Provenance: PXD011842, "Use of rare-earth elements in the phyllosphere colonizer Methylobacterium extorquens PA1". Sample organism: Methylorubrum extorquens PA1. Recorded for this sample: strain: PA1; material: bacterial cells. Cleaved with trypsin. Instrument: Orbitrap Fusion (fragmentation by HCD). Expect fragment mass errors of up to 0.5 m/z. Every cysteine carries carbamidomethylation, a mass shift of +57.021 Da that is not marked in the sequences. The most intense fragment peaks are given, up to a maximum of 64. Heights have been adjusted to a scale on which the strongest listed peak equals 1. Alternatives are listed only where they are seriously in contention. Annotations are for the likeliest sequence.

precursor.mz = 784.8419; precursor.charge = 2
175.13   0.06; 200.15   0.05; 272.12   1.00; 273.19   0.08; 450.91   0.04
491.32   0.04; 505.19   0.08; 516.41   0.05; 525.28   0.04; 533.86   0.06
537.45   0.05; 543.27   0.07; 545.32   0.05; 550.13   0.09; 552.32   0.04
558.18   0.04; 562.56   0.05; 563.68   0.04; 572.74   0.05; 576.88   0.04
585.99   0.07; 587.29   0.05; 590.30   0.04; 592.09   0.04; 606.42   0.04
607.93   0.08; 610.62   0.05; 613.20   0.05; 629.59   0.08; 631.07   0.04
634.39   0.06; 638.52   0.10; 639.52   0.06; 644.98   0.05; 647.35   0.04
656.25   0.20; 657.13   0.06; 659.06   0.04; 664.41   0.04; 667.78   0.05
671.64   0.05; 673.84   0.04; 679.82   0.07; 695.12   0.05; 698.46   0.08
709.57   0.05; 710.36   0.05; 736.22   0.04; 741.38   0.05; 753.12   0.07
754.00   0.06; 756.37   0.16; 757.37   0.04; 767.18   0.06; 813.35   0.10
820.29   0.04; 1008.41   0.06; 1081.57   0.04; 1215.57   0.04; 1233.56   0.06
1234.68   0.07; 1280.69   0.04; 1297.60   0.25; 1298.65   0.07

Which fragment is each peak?
m/z 272.12: y2
m/z 1297.60: b12
m/z 756.37: y7
m/z 813.35: b7
m/z 698.46: b6
m/z 505.19: y9^2
m/z 1298.65: b12 iso1
m/z 543.27: b5-18
m/z 175.13: y1
m/z 1008.41: y9
m/z 200.15: a2
m/z 757.37: y7 iso1

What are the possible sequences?
NIADM(+15.99)HDPSQGDPR (confidence 99%)

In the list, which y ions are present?
y1, y2, y7 and y9.

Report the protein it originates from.
Succinate--CoA ligase [ADP-forming] subunit beta (mtkA, A0A1S1P402), residues 228 to 241.

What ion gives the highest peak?
The peak at m/z 272.12 comes from y2, that is, the last 2 residues (PR), charge 1+.

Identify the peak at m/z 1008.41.
The ion observed at m/z 1008.41 is y9. It represents the last 9 residues (HDPSQGDPR), charge 1+.